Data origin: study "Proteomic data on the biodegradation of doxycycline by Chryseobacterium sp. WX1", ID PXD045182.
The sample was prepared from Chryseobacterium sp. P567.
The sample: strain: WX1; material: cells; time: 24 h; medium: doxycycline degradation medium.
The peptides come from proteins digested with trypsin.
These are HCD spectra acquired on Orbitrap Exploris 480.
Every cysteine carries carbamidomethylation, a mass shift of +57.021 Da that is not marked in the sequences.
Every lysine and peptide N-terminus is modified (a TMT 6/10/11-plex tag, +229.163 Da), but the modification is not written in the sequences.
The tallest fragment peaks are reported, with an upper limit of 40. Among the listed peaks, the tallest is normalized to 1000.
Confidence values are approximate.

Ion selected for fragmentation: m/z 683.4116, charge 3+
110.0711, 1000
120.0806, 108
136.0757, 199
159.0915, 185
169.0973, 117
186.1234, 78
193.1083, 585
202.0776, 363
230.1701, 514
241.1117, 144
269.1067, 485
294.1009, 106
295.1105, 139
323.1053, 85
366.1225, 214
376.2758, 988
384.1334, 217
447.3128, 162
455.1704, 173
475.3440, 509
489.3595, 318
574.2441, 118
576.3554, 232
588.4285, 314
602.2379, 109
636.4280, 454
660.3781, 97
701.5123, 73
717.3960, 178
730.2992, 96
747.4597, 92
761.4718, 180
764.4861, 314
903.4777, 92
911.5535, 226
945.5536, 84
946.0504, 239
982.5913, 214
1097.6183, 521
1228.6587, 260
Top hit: TTIDLVNVKDDK
Confidence in the match: 0.60
Labelled peaks: 230.1701: tag ion; 376.2758: y1; 660.3781: b4